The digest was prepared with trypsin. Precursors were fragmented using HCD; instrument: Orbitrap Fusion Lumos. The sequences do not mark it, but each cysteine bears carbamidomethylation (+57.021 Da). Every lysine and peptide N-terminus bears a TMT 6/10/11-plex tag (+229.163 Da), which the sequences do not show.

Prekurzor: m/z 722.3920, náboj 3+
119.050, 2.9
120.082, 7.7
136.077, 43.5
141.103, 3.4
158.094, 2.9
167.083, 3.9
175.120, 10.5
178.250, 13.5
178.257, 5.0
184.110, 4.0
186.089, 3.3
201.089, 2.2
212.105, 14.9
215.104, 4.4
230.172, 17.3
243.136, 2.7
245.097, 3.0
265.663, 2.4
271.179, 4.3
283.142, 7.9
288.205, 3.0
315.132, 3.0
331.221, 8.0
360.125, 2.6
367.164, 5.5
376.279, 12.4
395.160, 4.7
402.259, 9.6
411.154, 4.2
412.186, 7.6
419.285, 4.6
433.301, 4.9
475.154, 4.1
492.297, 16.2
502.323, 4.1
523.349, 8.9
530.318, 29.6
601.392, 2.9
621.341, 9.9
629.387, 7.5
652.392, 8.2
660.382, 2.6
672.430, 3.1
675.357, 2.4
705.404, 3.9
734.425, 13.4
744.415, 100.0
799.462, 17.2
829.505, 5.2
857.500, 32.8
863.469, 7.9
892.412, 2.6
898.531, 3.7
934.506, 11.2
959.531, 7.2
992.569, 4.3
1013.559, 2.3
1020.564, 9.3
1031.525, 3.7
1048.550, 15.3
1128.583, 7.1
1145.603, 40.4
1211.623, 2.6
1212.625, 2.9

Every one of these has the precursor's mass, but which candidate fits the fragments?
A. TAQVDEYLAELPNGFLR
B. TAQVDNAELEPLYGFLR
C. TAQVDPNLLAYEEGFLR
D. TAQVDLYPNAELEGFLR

D, peptide TAQVDLYPNAELEGFLR. Matched b and y ions: 8 for A, 8 for B, 9 for C and 16 for D.

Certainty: high, 99%
Assignments: 744.415 b5 | 136.077 Imm-Y | 1145.603 y10 | 857.500 b6 | 530.318 b3 | 230.172 intact tag | 492.297 y4 | 1048.550 y9 | 212.105 internal PN | 734.425 y6 | 934.506 y8 | 175.120 y1 | 621.341 y5 | 402.259 b2 | 1020.564 b7 | 331.221 b1 | 863.469 y7 | 283.142 internal PNA | 120.082 Imm-F | 412.186 internal PNAE | 629.387 b4 | 1128.583 y10-NH3 | 829.505 a6 | 215.104 internal VD | 992.569 a7 | 271.179 y2-NH3 | 502.323 a3 | 184.110 internal PN-CO | 1031.525 y9-NH3 | 186.089 internal NA | 288.205 y2 | 315.132 internal NAE | 158.094 y1-NH3 | 601.392 a4 | 243.136 internal EL | 201.089 internal AE